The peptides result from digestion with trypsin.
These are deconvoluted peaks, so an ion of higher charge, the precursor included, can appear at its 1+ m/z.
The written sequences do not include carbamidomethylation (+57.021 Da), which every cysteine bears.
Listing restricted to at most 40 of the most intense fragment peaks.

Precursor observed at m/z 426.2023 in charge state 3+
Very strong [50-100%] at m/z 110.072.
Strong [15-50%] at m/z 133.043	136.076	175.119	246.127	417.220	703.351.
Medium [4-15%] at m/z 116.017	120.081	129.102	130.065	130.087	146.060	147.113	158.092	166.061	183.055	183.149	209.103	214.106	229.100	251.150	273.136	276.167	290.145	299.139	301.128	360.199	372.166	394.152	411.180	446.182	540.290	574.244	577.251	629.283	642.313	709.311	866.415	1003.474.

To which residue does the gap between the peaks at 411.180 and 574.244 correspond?
They sit 163.064 apart, and that matches tyrosine (Y) (residue mass 163.063).

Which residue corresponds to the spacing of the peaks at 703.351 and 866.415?
The difference is 163.064, which corresponds to tyrosine (Y), residue mass 163.063.

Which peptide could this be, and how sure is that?
CLHYYIHDR
Confidence: 0.99

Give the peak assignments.
y1 +R at 175.12 | y2 +D at 290.15 | y3++ +H at 214.11 | y4 +I at 540.29 | y5 +Y at 703.35 | y6 +Y at 866.42 | y7 +H at 1003.47 | b3 +CLH at 411.18 | b4 +Y at 574.24 | y1-NH3 at 158.09 | a1 at 133.04 | a2 at 246.13 | internal-LH at 251.15 | internal-HY-CO at 273.14 | internal-HY at 301.13 | immonium H at 110.07 | immonium Y at 136.08

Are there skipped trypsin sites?
There are none.

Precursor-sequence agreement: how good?
The theoretical value, m/z 426.2012, yields a relative error of +2.5 ppm.

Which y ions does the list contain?
y1, y2, y3, y4, y5, y6 and y7.

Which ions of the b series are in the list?
b3 and b4.